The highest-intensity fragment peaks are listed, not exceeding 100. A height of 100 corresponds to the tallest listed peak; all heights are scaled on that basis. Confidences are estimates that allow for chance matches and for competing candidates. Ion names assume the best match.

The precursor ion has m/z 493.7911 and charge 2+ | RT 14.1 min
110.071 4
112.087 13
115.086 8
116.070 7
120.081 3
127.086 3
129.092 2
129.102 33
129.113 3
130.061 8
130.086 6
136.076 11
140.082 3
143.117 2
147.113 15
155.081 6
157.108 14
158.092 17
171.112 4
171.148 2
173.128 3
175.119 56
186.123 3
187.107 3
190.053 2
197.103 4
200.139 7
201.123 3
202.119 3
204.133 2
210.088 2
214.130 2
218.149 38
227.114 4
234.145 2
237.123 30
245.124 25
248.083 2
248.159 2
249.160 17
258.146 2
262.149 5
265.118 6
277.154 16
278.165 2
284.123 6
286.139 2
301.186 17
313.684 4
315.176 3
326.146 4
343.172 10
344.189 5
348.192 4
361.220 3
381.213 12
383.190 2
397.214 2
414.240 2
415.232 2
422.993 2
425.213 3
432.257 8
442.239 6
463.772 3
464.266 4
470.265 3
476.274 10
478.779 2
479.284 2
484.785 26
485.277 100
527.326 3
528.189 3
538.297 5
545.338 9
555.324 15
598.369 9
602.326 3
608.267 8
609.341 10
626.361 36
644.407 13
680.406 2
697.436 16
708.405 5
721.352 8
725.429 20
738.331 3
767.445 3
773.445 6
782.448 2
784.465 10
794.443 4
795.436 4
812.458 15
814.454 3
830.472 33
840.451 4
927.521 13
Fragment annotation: 175.119 = y1 +R | 262.149 = y2 +S | 361.220 = y3 +V | 432.257 = y4 +A | 545.338 = y5 +L | 644.407 = y6 +V | 773.445 = y7 +E | 830.472 = y8 +G | 214.130 = b2 +RG | 343.172 = b3 +E | 442.239 = b4 +V | 555.324 = b5 +L | 278.165 = b5(2+) | 626.361 = b6 +A | 313.684 = b6(2+) | 725.429 = b7 +V | 812.458 = b8 +S | 157.108 = y1-H2O | 158.092 = y1-NH3 | 245.124 = y2-NH3 | 344.189 = y3-NH3 | 415.232 = y4-NH3 | 527.326 = y5-H2O | 197.103 = b2-NH3 | 326.146 = b3-NH3 | 425.213 = b4-NH3 | 538.297 = b5-NH3 | 708.405 = b7-NH3 | 794.443 = b8-H2O | 795.436 = b8-NH3 | 129.113 = a1 | 315.176 = a3 | 598.369 = a6 | 697.436 = a7 | 784.465 = a8 | 484.785 = parent-H2O(2+) | 485.277 = parent-NH3(2+) | 143.117 = internal AV-CO | 171.112 = internal AV | 187.107 = internal VS | 258.146 = internal AVS | 286.139 = internal GEV | 112.087 = immonium R-NH3
Peptide: RGEVLAVSR
Reliability: firm, 99%
Alternatives: none
Modified residues: none | Elemental formula: C41H75N15O13 | Monoisotopic mass: 985.5669 Da | Bonds covered: 8 of 8 | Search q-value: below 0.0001 | Neutral mass: 985.568 Da

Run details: Protease: trypsin. Data were collected with HCD fragmentation on Q Exactive.